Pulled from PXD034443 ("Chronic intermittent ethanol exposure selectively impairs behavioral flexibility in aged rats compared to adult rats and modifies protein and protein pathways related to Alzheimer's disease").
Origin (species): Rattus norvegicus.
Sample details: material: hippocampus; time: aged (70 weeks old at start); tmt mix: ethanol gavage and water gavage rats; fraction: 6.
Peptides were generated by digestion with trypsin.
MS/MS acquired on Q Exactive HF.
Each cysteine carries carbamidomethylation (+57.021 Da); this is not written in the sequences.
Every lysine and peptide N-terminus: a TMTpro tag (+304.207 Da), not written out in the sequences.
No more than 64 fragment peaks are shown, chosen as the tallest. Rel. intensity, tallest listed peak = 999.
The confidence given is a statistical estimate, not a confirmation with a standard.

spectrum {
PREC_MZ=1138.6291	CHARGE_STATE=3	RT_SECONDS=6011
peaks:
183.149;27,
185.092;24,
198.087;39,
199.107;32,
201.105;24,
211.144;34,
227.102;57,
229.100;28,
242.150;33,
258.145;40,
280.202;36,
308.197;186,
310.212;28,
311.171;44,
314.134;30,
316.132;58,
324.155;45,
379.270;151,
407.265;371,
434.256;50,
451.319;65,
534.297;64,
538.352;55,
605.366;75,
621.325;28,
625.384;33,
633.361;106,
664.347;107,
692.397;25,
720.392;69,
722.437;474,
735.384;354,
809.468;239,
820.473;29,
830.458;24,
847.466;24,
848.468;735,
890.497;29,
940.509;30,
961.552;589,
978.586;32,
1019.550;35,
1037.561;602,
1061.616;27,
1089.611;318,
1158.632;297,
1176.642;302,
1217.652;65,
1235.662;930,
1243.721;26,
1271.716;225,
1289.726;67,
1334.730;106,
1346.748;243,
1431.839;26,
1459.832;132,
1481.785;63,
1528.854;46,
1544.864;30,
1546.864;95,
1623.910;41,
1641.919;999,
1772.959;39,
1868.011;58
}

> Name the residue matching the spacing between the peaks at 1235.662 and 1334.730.
The gap is 99.068, which matches valine (V), residue mass 99.068.

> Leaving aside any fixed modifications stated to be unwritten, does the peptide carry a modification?
No.

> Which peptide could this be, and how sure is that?
ETEALLQSIGISPEPPLVPTPMSPSSK (99%)

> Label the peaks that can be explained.
451.319 [y1 +K] | 538.352 [y2 +S] | 625.384 [y3 +S] | 722.437 [y4 +P] | 809.468 [y5 +S] | 940.509 [y6 +M] | 1037.561 [y7 +P] | 1235.662 [y9 +PT] | 1334.730 [y10 +V] | 1544.864 [y12 +PL] | 1641.919 [y13 +P] | 1868.011 [y15 +PE] | 434.256 [b1 +E] | 664.347 [b3 +TE] | 735.384 [b4 +A] | 848.468 [b5 +L] | 961.552 [b6 +L] | 1089.611 [b7 +Q] | 1176.642 [b8 +S] | 1289.726 [b9 +I] | 1346.748 [b10 +G] | 1459.832 [b11 +I] | 1546.864 [b12 +S] | 1772.959 [b14 +PE] | 1019.550 [y7-H2O] | 1217.652 [y9-H2O] | 1623.910 [y13-H2O] | 830.458 [b5-H2O] | 1158.632 [b8-H2O] | 1271.716 [b9-H2O] | 1528.854 [b12-H2O] | 820.473 [a5] | 1061.616 [a7] | 1431.839 [a11] | 183.149 [PL-CO internal] | 185.092 [SP internal] | 199.107 [PT internal] | 201.105 [PM-CO internal] | 211.144 [PL internal] | 227.102 [PE internal] | 229.100 [PM internal] | 242.150 [LQ internal] | 258.145 [SIG internal] | 308.197 [PPL internal] | 310.212 [PLV internal] | 314.134 [SPE internal] | 316.132 [PMS internal] | 324.155 [PEP internal] | 407.265 [PPLV internal] | 605.366 [PPLVPT internal] | 633.361 [PEPPLV internal]

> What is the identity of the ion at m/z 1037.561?
That peak, m/z 1037.561, is y7: the last 7 residues (PMSPSSK), charge 1+.